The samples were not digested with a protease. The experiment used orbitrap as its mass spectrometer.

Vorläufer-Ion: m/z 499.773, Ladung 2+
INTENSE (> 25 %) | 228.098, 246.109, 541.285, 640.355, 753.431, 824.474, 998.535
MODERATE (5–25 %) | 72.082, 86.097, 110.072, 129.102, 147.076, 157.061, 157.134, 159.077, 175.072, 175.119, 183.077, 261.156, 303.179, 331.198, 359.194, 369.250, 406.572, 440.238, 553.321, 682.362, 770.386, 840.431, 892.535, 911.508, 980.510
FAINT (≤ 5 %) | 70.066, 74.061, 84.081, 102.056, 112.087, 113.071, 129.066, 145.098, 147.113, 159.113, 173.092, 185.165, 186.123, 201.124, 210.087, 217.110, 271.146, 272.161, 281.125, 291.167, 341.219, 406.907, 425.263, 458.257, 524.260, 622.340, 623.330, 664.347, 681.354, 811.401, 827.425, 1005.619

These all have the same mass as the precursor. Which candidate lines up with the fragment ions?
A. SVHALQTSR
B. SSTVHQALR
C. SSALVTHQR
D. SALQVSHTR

The answer is SSALVTHQR, option C.

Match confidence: 99%
Labelled peaks: 72.082 is immonium V; 74.061 is immonium T; 86.097 is immonium L/I; 110.072 is immonium H; 112.087 is immonium R-17; 147.076 is a2; 157.061 is b2-18; 159.077 is internal-SA; 175.072 is b2; 175.119 is y1; 201.124 is internal-VT; 228.098 is b3-18; 246.109 is b3; 271.146 is y4^2+; 272.161 is internal-SAL; 303.179 is y2; 331.198 is a4; 359.194 is b4; 440.238 is y3; 458.257 is b5; 524.260 is y4-17; 541.285 is y4; 622.340 is y5-18; 623.330 is y5-17; 640.355 is y5; 753.431 is y6; 824.474 is y7; 911.508 is y8; 998.535 is prec